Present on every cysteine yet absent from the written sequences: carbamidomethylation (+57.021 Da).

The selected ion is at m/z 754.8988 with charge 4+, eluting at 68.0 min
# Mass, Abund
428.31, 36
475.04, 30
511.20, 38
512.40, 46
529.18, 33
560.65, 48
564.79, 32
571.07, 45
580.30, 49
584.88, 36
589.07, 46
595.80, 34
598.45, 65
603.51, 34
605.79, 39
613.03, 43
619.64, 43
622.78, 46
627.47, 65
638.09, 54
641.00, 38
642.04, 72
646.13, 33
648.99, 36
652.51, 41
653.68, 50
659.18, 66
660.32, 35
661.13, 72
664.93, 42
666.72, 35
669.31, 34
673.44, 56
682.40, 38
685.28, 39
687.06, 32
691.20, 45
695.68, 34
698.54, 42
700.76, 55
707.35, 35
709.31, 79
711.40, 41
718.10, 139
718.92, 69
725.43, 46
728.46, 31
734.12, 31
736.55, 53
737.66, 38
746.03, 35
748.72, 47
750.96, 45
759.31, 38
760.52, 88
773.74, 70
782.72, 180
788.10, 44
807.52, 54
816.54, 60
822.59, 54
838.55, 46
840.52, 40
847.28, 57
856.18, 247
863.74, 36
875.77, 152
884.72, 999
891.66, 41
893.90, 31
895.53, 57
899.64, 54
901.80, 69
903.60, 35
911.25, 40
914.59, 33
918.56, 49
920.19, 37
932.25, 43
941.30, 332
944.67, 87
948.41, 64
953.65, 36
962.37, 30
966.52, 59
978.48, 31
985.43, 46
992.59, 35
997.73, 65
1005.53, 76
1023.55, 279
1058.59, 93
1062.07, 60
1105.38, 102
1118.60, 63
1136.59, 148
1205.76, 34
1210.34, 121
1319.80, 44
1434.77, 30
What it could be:
  GLSGPADPLSAGILGFEDNFNALSLEKKR: secure
Error: -0.2 ppm
Bonds covered: 15 of 28
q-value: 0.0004
Source protein: phosphoinositide 5-phosphatase (OCRL, A0ABM5EWU5)
Residues: 136-164
Order not fixed by the main ion series: G1-D7, P8-L9, F16-E17, A22-L23, L25-R29
Ion assignments:
* 580.30 = b7-H2O+
* 673.44 = y5+
* 718.10 = y12++
* 760.52 = y6+
* 856.18 = y14++
* 875.77 = y15-H2O++
* 884.72 = y15++
* 895.53 = b10+
* 941.30 = y16++
* 944.67 = y8+
* 966.52 = b11+
* 1005.53 = b12-H2O+
* 1023.55 = b12+
* 1058.59 = y9+
* 1105.38 = y20++
* 1118.60 = b13-H2O+
* 1136.59 = b13+
* 1205.76 = y10+
* 1210.34 = y22++
* 1319.80 = y11+
* 1434.77 = y12+

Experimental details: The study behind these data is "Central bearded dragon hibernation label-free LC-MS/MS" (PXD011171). Species: Pogona vitticeps. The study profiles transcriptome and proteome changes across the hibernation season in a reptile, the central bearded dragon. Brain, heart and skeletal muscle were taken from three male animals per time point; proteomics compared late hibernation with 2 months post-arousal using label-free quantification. Digestion enzyme: trypsin. The peptides were measured on Orbitrap Fusion Lumos. The fragment scans are low resolution (about ±0.5 m/z).